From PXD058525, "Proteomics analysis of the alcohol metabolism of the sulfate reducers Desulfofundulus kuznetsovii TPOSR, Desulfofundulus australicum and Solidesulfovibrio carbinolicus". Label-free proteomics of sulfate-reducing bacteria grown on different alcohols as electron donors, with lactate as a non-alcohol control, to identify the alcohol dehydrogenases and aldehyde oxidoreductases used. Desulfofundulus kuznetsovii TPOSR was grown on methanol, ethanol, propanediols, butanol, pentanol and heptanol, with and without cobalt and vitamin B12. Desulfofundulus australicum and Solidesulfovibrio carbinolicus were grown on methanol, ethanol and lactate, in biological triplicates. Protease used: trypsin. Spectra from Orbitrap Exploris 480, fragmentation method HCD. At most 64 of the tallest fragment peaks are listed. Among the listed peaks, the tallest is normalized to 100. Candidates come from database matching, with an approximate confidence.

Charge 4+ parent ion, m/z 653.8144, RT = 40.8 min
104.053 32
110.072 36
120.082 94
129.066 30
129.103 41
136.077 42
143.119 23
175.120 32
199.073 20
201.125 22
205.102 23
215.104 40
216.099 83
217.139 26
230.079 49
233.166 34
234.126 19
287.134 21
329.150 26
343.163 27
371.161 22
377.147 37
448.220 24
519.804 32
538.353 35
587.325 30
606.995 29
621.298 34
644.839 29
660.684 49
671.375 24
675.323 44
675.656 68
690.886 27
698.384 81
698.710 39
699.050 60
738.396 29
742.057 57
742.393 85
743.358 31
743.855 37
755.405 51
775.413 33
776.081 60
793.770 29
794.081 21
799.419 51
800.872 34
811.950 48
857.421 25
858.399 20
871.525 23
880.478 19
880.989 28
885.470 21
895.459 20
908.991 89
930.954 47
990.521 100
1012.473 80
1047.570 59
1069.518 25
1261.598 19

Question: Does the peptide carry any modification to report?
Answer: No, none to report.

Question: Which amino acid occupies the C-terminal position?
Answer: R = arginine.

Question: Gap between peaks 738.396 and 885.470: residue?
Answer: The residue mass of phenylalanine (F) is 147.068, which matches the gap of 147.074.

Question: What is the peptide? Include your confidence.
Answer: VDNFIYFIDHSSSMAFSYKGQR
Probability correct: 99%

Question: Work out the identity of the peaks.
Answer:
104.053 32 imm(M)
110.072 36 imm(H)
120.082 94 imm(F)
129.066 30 unassigned
129.103 41 unassigned
136.077 42 imm(Y)
143.119 23 unassigned
175.120 32 y(1)
199.073 20 unassigned
201.125 22 unassigned
205.102 23 unassigned
215.104 40 b(2)
216.099 83 unassigned
217.139 26 unassigned
230.079 49 unassigned
233.166 34 unassigned
234.126 19 unassigned
287.134 21 unassigned
329.150 26 b(3)
343.163 27 unassigned
371.161 22 unassigned
377.147 37 internal DNF
448.220 24 unassigned
519.804 32 unassigned
538.353 35 unassigned
587.325 30 unassigned
606.995 29 unassigned
621.298 34 unassigned
644.839 29 unassigned
660.684 49 unassigned
671.375 24 unassigned
675.323 44 y(17)³⁺
675.656 68 y(17)³⁺ isotope
690.886 27 unassigned
698.384 81 unassigned
698.710 39 unassigned
699.050 60 unassigned
738.396 29 y(6)
742.057 57 unassigned
742.393 85 unassigned
743.358 31 y(13)²⁺
743.855 37 y(13)²⁺ isotope
755.405 51 unassigned
775.413 33 unassigned
776.081 60 unassigned
793.770 29 unassigned
794.081 21 unassigned
799.419 51 unassigned
800.872 34 y(14)²⁺
811.950 48 unassigned
857.421 25 y(15)²⁺
858.399 20 unassigned
871.525 23 unassigned
880.478 19 unassigned
880.989 28 unassigned
885.470 21 y(7)
895.459 20 unassigned
908.991 89 unassigned
930.954 47 y(16)²⁺
990.521 100 unassigned
1012.473 80 y(17)²⁺
1047.570 59 unassigned
1069.518 25 y(9)-H2O
1261.598 19 y(11)

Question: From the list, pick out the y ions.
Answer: y1, y6, y7, y11, y13, y14, y15, y16 and y17.

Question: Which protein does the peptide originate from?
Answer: OmpA-like domain-containing protein (C3Y92_01590, A0A4V0YQE3, Solidesulfovibrio carbinolicus), residues 32 to 53.